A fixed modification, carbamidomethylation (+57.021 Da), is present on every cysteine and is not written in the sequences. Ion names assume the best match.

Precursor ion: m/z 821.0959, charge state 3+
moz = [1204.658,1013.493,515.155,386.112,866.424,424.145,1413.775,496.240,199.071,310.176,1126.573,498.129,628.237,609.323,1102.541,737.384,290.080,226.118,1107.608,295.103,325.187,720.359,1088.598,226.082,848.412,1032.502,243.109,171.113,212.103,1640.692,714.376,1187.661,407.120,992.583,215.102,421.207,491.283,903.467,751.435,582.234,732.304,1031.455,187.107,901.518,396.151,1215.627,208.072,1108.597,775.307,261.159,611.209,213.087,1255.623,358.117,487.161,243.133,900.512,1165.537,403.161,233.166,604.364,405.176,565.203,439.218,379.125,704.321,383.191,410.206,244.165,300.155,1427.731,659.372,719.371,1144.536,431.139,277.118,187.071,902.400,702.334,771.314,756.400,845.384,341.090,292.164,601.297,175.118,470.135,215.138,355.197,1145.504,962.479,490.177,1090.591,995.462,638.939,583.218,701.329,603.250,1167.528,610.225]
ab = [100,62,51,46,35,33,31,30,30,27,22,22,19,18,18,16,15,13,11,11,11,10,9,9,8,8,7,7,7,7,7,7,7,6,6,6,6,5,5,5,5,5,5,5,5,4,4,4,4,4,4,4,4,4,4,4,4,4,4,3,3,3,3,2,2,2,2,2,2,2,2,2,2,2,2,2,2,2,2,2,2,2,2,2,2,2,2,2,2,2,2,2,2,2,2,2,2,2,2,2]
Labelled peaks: 491.283 (y5) | 604.364 (y6) | 751.435 (y7) | 992.583 (y10) | 1107.608 (y11) | 1204.658 (y12) | 659.372 (y13++) | 171.113 (b2) | 300.155 (b3) | 902.400 (b9) | 1031.455 (b10) | 1144.536 (b11) | 383.191 (b4-H2O) | 771.314 (b8-H2O) | 601.297 (int(PN[Deamidated]GLAF))
Ranking:
* GIETGSEDLEILPN[Deamidated]GLAFISSGLK	fairly high, 90%
Formula: C109H177N25O39
Precursor mass error: +0.9 ppm
Explained intensity: 17%
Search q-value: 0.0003
Protein's organism: Homo sapiens
Order not fixed by the main ion series: G1-I2, T4-L9, G15-A17, S20-K24

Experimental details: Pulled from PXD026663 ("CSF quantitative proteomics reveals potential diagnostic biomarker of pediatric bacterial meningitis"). Species sampled: Homo sapiens. Cleaved with trypsin. Recorded on Q Exactive. Fragments with a clear isotope pattern were recalculated as singly charged ions.